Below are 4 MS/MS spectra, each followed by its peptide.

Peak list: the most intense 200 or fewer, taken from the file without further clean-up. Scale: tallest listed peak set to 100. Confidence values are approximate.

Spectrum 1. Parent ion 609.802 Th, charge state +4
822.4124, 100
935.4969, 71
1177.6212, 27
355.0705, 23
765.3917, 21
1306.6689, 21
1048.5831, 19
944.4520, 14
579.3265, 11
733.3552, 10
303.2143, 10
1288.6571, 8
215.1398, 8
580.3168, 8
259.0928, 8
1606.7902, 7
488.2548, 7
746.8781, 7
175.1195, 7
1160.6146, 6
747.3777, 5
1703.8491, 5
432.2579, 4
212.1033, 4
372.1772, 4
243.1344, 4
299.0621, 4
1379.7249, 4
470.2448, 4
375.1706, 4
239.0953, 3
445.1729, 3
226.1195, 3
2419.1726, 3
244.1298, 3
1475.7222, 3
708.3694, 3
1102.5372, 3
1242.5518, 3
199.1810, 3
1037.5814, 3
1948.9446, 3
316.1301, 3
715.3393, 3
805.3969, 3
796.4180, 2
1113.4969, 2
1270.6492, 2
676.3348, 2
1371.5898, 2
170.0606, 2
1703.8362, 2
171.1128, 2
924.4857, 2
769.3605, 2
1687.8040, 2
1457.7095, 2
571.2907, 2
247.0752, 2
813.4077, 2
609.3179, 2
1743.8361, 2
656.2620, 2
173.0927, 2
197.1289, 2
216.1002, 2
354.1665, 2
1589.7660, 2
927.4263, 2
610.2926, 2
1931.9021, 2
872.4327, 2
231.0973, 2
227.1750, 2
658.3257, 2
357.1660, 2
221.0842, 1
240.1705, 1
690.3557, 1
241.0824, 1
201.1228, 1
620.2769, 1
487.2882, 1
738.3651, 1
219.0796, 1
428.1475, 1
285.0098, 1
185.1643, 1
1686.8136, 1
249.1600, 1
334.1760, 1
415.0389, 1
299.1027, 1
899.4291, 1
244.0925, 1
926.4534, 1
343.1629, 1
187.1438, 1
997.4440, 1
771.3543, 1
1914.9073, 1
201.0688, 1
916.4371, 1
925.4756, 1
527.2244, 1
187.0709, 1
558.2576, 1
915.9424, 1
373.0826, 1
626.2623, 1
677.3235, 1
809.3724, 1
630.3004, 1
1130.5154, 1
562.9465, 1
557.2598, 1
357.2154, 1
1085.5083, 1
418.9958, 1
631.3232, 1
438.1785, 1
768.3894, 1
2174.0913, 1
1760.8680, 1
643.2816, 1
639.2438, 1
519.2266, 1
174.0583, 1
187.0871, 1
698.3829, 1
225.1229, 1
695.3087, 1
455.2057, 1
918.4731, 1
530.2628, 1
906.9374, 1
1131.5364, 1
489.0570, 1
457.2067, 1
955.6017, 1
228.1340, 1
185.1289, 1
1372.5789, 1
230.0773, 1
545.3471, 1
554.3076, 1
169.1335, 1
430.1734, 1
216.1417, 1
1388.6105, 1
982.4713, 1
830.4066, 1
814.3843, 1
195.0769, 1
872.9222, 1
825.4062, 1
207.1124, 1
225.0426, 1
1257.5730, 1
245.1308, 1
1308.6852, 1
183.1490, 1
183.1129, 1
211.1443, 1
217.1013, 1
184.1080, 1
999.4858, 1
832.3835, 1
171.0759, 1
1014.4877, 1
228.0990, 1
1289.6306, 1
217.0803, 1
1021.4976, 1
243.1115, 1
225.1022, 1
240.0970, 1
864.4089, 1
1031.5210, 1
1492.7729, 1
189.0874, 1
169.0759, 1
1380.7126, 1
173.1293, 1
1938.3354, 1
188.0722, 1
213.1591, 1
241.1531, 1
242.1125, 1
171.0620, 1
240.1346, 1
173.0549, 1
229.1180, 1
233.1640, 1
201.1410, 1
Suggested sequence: MDKITSGPNWEEILGGEFEKR, high
Formula: C107H166N28O35S; Species: Enterobacter cloacae
Fragment annotation: y1 175.1195 | y2 303.2143 | y3 432.2579 | y4 579.3265 | y5 708.3694 | y6 765.3917 | y7 822.4124 | y8 935.4969 | y9 1048.5831 | y10 1177.6212 | y11 1306.6689 | y12 2+ 746.8781 | y13 1606.7902 | y14 1703.8362 | y15 1760.8680 | y17 1948.9446 | y18 2+ 1031.5210 | b2 247.0752 | b3 375.1706 | b4 488.2548 | b6 676.3348 | b7 733.3552 | b8 830.4066 | b9 944.4520 | b12 1388.6105 | b20 2+ 1131.5364 | y5-H2O 690.3557 | y8-NH3 918.4731 | y11-H2O 1288.6571 | y11-NH3 1289.6306 | y12-NH3 1475.7222 | y12-NH3 2+ 738.3651 | y13-NH3 1589.7660 | y14-NH3 1686.8136 | y15-NH3 1743.8361 | y16-NH3 2+ 915.9424 | y17-NH3 1931.9021 | b4-H2O 470.2448 | b5-H2O 571.2907 | b6-H2O 658.3257 | b7-H2O 715.3393 | b9-NH3 927.4263 | b10-NH3 1113.4969 | b10-NH3 2+ 557.2598 | b11-NH3 1242.5518 | b12-NH3 1371.5898 | a2 219.0796 | internal-TS-H2O 171.0759 | internal-LG 171.1128 | internal-PN-CO 184.1080 | internal-GE 187.0709 | internal-IT-CO 187.1438 | internal-TS 189.0874 | internal-IT-H2O 197.1289 | internal-IL-CO 199.1810 | internal-PN 212.1033 | internal-IT 215.1398 | internal-EI-H2O 225.1229 | internal-IL 227.1750 | internal-LGG 228.1340 | internal-EE-CO 231.0973 | internal-EE-H2O 241.0824 | internal-SGP 242.1125 | internal-EI 243.1344 | internal-GGE 244.0925 | internal-DK 244.1298 | internal-EE 259.0928 | internal-WE 316.1301 | internal-TSGP 343.1629 | internal-EEI-H2O 354.1665 | internal-DKI 357.2154 | internal-EEI 372.1772 | internal-NWE 430.1734 | internal-WEE 445.1729 | internal-GPNW 455.2057 | internal-PNWE 527.2244 | internal-WEEI 558.2576 | internal-GE isotope 188.0722 | internal-IT isotope 216.1417 | internal-DK isotope 245.1308 | y12 2+ isotope 747.3777 | y16-NH3 2+ isotope 916.4371 | y14-NH3 isotope 1687.8040

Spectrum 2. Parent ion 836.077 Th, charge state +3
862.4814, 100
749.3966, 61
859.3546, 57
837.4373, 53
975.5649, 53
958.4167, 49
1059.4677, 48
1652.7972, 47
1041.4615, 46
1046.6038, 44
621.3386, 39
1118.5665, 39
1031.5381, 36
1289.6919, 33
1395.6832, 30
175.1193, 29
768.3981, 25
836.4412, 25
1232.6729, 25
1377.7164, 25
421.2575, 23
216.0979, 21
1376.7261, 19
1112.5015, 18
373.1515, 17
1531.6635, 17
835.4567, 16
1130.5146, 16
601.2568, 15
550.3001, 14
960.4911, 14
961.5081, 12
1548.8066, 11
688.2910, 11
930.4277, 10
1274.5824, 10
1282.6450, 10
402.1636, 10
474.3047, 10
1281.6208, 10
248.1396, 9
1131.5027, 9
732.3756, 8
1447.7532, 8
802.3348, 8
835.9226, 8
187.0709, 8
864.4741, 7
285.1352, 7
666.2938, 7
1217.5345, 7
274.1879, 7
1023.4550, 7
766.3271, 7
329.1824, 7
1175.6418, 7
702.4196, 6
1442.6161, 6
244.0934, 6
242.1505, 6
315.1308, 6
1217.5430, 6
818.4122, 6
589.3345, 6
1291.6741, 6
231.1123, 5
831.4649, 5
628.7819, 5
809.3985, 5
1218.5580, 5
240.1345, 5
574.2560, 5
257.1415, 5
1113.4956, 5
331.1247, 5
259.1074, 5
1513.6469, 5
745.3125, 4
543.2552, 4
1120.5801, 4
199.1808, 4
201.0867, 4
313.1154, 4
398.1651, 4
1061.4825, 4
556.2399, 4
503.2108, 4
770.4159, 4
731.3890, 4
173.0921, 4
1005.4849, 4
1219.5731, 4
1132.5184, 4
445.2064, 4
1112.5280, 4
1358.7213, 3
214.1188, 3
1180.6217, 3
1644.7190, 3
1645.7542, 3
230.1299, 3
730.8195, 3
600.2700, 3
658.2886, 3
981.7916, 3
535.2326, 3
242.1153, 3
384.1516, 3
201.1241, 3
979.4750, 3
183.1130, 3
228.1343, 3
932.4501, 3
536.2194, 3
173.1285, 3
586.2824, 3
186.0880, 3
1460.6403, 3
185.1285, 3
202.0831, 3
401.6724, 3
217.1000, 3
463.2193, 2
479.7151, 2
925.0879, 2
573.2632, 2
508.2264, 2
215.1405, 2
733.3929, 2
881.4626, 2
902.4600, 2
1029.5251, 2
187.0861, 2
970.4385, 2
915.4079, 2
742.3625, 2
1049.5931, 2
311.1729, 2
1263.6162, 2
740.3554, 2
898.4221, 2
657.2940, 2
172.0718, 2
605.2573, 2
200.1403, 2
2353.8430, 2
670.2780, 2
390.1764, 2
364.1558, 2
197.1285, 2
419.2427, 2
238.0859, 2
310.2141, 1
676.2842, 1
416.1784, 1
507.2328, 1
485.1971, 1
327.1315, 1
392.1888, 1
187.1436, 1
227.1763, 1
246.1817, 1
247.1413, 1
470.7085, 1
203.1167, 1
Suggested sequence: HFMNASGGGVTASGGEAILQAEFVR, high
Formula: C108H168N32O35S
Fragment annotation: y1 175.1193 | y2 274.1879 | y3 421.2575 | y4 550.3001 | y5 621.3386 | y5 2+ 311.1729 | y6 749.3966 | y7 862.4814 | y8 975.5649 | y9 1046.6038 | y10 1175.6418 | y11 1232.6729 | y12 1289.6919 | y13 1376.7261 | y14 1447.7532 | y15 1548.8066 | y18 2+ 881.4626 | b2 285.1352 | b3 416.1784 | b5 601.2568 | b6 688.2910 | b7 745.3125 | b8 802.3348 | b8 2+ 401.6724 | b9 859.3546 | b10 958.4167 | b10 2+ 479.7151 | b11 1059.4677 | b12 1130.5146 | b13 1217.5345 | b15 2+ 666.2938 | b16 1460.6403 | b16 2+ 730.8195 | b17 1531.6635 | b17 2+ 766.3271 | y6-H2O 731.3890 | y6-NH3 732.3756 | y13-H2O 1358.7213 | b3-H2O 398.1651 | b6-H2O 670.2780 | b7-H2O 2+ 364.1558 | b10-H2O 2+ 470.7085 | b11-H2O 1041.4615 | b12-H2O 1112.5015 | b13-H2O 2+ 600.2700 | b14-H2O 2+ 628.7819 | b15-H2O 2+ 657.2940 | b16-H2O 1442.6161 | b17-H2O 1513.6469 | a2 257.1415 | a5 573.2632 | a10 930.4277 | internal-GGG 172.0718 | internal-TA 173.0921 | internal-VT-CO 173.1285 | internal-VT-H2O 183.1130 | internal-AI 185.1285 | internal-NA 186.0880 | internal-GE 187.0709 | internal-IL-CO 199.1808 | internal-EA 201.0867 | internal-VT 201.1241 | internal-SGG 202.0831 | internal-GGV 214.1188 | internal-ASG 216.0979 | internal-IL 227.1763 | internal-LQ 242.1505 | internal-GGE 244.0934 | internal-GGEA 315.1308 | internal-GVTA 329.1824 | internal-SGGE 331.1247 | internal-ASG isotope 217.1000 | b12-H2O isotope 1113.4956

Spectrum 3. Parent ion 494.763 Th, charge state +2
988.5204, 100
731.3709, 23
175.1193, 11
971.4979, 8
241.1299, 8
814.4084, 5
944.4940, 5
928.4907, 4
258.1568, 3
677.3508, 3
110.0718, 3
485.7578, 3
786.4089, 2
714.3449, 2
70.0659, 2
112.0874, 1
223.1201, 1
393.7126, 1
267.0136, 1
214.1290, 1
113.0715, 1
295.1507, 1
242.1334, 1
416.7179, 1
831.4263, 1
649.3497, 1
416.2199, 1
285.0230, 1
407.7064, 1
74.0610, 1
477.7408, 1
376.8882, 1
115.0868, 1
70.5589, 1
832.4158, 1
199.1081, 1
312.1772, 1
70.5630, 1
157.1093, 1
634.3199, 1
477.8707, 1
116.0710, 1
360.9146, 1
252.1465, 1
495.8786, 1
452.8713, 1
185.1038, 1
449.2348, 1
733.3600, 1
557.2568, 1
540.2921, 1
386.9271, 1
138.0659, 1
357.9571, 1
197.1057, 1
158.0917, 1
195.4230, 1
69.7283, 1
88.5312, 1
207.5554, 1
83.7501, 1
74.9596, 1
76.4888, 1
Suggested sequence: TRPGQHHR, fairly high
Formula: C40H65N19O11
Fragment annotation: y1 175.1193 | y2 312.1772 | y3 449.2348 | y5 634.3199 | y6 731.3709 | b2 258.1568 | b5 540.2921 | b6 677.3508 | b7 814.4084 | b7 2+ 407.7064 | y1-H2O 157.1093 | y1-NH3 158.0917 | y2-NH3 295.1507 | y6-NH3 714.3449 | b2-NH3 241.1299 | a1 74.0610 | a6 649.3497 | a7 786.4089 | parent-H2O 2+ 485.7578 | parent 988.5204 | internal-PGQHH 557.2568 | imm(P) 70.0659 | imm(H) 110.0718 | imm(R-NH3) 112.0874 | b2-NH3 isotope 242.1334

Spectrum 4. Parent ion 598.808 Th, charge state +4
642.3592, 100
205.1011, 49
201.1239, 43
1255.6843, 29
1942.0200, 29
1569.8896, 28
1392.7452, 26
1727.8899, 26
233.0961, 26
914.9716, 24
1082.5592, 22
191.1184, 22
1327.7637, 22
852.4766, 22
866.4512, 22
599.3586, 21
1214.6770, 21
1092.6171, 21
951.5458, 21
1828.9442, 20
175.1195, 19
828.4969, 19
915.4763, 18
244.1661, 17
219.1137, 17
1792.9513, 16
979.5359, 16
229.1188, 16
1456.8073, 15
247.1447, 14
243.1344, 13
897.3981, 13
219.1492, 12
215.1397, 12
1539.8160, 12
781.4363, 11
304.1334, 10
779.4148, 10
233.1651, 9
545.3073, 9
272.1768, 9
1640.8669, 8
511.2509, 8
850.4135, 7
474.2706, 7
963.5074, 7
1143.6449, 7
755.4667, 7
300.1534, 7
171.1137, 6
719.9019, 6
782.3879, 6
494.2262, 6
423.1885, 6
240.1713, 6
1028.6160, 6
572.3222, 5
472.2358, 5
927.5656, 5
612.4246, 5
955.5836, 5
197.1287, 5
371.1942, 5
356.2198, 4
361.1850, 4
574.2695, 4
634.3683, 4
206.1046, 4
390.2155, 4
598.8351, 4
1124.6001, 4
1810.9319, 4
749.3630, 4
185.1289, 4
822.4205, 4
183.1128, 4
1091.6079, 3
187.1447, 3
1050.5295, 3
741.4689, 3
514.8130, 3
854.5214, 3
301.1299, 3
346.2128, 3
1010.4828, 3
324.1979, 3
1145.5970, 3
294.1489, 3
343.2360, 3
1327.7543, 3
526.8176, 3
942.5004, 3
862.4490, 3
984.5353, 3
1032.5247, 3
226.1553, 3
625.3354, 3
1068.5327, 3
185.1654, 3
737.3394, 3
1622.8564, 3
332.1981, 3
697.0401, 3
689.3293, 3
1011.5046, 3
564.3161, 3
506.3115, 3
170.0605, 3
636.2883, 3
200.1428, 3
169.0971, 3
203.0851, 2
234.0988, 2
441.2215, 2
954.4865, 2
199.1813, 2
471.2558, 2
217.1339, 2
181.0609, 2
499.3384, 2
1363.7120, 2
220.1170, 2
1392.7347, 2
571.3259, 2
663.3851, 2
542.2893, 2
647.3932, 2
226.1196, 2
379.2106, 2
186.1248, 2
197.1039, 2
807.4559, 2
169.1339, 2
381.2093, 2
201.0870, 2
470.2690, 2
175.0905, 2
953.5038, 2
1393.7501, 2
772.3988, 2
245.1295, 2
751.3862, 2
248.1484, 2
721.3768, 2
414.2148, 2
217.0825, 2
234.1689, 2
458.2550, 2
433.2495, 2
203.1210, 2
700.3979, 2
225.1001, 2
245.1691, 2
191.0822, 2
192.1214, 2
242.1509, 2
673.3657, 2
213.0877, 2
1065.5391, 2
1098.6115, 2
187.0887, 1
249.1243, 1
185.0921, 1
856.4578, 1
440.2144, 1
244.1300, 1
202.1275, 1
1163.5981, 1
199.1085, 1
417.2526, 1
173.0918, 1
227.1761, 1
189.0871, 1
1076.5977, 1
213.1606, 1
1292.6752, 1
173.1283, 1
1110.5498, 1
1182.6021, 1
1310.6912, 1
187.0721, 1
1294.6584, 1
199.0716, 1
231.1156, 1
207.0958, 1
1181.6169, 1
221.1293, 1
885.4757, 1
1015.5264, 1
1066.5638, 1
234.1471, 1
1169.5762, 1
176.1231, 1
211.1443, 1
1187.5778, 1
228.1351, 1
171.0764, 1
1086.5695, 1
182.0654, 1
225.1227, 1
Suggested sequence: TMAFLTSTFHYLLSHPAIADR, high
Formula: C110H166N28O30S; Species: Enterobacter cloacae
Fragment annotation: y1 175.1195 | y3 361.1850 | y4 474.2706 | y5 545.3073 | y6 642.3592 | y7 779.4148 | y7 2+ 390.2155 | y8 866.4512 | y9 979.5359 | y10 1092.6171 | y11 1255.6843 | y12 1392.7452 | y13 1539.8160 | y14 1640.8669 | y15 1727.8899 | y16 1828.9442 | y16 2+ 914.9716 | y17 1942.0200 | y18 3+ 697.0401 | b2 233.0961 | b3 304.1334 | y6-NH3 625.3354 | y7-H2O 2+ 381.2093 | y14-H2O 1622.8564 | y16-H2O 1810.9319 | a2 205.1011 | internal-PA 169.0971 | internal-TS-H2O 171.0764 | internal-LS-CO 173.1283 | internal-MA-CO 175.0905 | internal-LS-H2O 183.1128 | internal-AI 185.1289 | internal-AD 187.0721 | internal-LT-CO 187.1447 | internal-TS 189.0871 | internal-AF-CO 191.1184 | internal-SH-CO 197.1039 | internal-LT-H2O 197.1287 | internal-LL-CO 199.1813 | internal-LS 201.1239 | internal-MA 203.0851 | internal-LT 215.1397 | internal-AF 219.1137 | internal-TF-CO 221.1293 | internal-SH 225.1001 | internal-LL 227.1761 | internal-TF-H2O 231.1156 | internal-TF 249.1243 | internal-HY 301.1299 | internal-AFL 332.1981 | internal-AIAD 371.1942 | internal-HYL 414.2148 | internal-AFLT 433.2495 | y1 isotope 176.1231 | internal-AF-CO isotope 192.1214 | internal-LS isotope 202.1275 | a2 isotope 206.1046 | internal-AF isotope 220.1170 | b2 isotope 234.0988 | y16 2+ isotope 915.4763 | y12 isotope 1393.7501

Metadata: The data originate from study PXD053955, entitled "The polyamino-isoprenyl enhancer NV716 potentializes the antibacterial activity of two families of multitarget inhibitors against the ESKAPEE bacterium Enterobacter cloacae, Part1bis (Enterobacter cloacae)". Sample source (organism): Enterobacter cloacae. Proteins were subjected to digestion with trypsin. Recorded on Q Exactive Plus. Fragments with a clear isotope pattern were recalculated as singly charged ions.